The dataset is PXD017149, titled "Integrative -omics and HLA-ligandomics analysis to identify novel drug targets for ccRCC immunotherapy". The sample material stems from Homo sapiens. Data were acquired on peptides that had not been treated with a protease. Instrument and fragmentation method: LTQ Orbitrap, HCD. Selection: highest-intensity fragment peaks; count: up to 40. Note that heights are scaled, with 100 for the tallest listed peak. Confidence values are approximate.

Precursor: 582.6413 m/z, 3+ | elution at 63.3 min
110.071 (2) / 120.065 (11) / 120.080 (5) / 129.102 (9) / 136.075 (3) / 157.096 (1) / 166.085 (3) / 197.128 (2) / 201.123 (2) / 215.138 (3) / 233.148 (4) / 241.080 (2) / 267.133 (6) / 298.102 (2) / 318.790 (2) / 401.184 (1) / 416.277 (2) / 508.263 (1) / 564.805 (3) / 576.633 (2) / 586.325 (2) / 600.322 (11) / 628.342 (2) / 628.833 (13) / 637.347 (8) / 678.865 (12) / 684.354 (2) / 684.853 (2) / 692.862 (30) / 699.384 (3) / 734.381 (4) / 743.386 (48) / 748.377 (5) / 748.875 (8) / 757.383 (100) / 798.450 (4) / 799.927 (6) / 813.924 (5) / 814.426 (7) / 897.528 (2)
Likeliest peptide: QTRRWWTLAGQEIT
Estimated confidence: very strong, 99%
Theoretical neutral mass: 1744.9009 Da; Intensity explained: 61%; Bond coverage: 7 of 13; Protein's organism: Homo sapiens; Observed mass: 1744.902 Da; Order not shown by the fragments: Q1-T7
What each peak is: 757.383 b(12)^2, 692.862 b(11)^2, 628.833 b(10)^2, 120.065 y(1), 600.322 b(9)^2, 748.875 b(12)-NH3^2, 814.426 y(8)-H2O, 813.924 b(13)^2, 748.377 b(12)-H2O^2, 233.148 y(2), 564.805 b(8)^2, 215.138 y(2)-H2O, 576.633 precursor-H2O^3, 684.853 b(11)-NH3^2+i, 684.354 b(11)-NH3^2, 508.263 b(7)^2